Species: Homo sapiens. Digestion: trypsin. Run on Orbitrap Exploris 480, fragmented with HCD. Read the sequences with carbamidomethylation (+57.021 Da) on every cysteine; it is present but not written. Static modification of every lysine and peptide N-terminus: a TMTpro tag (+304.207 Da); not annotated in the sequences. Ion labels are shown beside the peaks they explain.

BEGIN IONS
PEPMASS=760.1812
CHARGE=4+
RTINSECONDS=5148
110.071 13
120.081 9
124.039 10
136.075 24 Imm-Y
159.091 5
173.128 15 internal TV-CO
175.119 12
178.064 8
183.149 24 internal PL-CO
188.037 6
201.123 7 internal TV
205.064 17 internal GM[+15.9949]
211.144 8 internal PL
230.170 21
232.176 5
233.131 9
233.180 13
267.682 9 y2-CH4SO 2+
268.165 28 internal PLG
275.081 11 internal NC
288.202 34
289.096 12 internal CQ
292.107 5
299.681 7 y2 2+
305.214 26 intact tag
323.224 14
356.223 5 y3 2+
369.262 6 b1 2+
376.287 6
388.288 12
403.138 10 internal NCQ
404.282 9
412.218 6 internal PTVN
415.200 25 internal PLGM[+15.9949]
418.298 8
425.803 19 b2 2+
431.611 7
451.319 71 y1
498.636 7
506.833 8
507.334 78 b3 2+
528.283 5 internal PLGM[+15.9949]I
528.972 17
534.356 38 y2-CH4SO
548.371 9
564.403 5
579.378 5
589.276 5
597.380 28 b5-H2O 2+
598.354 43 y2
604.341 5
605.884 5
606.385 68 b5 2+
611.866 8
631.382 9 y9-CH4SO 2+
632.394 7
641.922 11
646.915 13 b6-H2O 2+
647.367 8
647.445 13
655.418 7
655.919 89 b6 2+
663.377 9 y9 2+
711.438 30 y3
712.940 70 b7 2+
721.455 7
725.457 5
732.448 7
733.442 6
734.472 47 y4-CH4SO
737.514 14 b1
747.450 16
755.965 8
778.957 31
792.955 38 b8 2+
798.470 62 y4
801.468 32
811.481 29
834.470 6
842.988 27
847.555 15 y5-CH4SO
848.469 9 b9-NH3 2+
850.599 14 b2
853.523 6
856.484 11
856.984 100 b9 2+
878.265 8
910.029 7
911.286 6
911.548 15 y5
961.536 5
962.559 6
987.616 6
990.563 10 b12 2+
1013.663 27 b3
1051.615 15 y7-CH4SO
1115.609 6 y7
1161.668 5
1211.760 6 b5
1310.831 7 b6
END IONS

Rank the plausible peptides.
KIYPTVNCQPLGM[+15.9949]ISLM[+15.9949]K
P(correct): 99%

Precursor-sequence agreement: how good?
That is an error of -1.3 ppm, since the calculated m/z is 760.1822.

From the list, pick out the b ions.
b1, b2, b3, b5, b6, b7, b8, b9 and b12.

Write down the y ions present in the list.
y1, y2, y3, y4, y5, y7 and y9.